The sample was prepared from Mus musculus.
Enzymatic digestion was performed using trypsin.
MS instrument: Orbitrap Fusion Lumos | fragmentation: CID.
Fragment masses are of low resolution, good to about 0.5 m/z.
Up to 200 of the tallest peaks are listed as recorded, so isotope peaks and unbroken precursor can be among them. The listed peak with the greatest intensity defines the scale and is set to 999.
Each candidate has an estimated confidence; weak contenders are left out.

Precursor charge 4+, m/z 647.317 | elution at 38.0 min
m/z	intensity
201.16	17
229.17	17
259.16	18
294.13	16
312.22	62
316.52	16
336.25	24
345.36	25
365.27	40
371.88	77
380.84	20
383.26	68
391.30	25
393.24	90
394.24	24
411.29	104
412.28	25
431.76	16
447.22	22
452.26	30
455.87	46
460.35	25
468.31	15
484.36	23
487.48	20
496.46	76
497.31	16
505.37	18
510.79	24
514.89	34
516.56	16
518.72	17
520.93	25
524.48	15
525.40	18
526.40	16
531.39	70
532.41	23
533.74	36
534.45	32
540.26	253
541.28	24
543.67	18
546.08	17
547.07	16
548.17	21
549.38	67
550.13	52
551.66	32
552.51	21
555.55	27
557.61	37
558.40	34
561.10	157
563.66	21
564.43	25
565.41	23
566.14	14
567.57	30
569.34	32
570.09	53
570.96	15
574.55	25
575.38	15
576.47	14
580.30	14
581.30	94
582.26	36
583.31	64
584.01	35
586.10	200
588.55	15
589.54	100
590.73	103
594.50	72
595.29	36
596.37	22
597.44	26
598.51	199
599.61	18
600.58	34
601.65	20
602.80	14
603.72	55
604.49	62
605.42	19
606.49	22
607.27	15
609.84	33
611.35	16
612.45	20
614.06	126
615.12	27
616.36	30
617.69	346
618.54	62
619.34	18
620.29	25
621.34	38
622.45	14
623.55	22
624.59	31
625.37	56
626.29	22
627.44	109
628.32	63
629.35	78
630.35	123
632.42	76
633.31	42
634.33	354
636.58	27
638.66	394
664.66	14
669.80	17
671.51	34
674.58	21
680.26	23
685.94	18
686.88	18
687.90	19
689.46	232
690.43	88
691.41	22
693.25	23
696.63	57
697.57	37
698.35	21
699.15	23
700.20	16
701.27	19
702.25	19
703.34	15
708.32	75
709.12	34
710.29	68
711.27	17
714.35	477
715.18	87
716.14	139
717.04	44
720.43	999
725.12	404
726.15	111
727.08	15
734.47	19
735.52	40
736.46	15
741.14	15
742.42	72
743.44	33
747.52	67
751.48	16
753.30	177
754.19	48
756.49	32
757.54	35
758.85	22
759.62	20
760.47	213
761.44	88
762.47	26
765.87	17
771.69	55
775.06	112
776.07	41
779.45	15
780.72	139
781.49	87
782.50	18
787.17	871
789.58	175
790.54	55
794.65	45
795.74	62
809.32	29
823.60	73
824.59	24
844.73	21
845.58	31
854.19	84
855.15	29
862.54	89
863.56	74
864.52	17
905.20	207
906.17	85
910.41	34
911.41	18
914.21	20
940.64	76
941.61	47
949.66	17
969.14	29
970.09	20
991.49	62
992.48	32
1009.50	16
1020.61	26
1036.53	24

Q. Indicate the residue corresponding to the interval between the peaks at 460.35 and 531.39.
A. Observed 71.04, residue mass 71.04, matched to alanine (A).

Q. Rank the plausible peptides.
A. {"EVTVGHEQEEGGKWPYAGTAEAIK": "99%"}

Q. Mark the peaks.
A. 460.35 y4; 531.39 y5; 632.42 y6; 689.46 y7; 760.47 y8; 1020.61 y10; 725.12 y14^2; 789.58 y15^2; 854.19 y16^2; 720.43 y20^3; 753.30 y21^3; 787.17 y22^3; 598.51 b11^2; 411.29 b4-18; 862.54 b8-18; 617.69 b12-18^2; 775.06 b14-18^2; 412.28 b4-18 iso1; 532.41 y5 iso1; 690.43 y7 iso1; 761.44 y8 iso1

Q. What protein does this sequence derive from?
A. Glutamine amidotransferase-like class 1 domain-containing protein 3, mitochondrial (Gatd3, Q9D172), residues 189 to 212 (other genes whose proteins hold it: 1).